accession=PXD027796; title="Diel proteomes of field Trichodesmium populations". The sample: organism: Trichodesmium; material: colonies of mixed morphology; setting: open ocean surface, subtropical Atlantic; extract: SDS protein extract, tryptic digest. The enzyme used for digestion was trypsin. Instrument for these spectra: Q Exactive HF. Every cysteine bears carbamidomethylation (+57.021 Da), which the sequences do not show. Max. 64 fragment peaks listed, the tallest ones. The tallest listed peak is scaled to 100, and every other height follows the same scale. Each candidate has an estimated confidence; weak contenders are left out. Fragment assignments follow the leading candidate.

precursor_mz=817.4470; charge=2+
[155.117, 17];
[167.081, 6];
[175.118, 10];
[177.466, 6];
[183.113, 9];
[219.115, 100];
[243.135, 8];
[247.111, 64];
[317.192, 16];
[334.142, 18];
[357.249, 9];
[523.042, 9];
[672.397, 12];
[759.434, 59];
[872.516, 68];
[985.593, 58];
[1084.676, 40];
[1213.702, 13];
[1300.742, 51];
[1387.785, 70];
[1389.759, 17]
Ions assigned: y_1 (175.118) | y_3 (317.192) | y_6 (672.397) | y_7 (759.434) | y_8 (872.516) | y_9 (985.593) | y_10 (1084.676) | y_11 (1213.702) | y_12 (1300.742) | y_13 (1387.785) | b_2 (247.111) | b_3 (334.142) | b_2-CH4SO (183.113) | a_2 (219.115) | int(LE) (243.135)
Hits:
- M[+15.9949]VSSEVLLSLLEAAR (firm)
Molecular formula: C70H124N18O24S
Monoisotopic mass: 1632.8757 Da
Precursor mass error: +2.3 ppm
Cleavages seen: 10 of 14
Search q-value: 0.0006
Precursor neutral mass: 1632.879 Da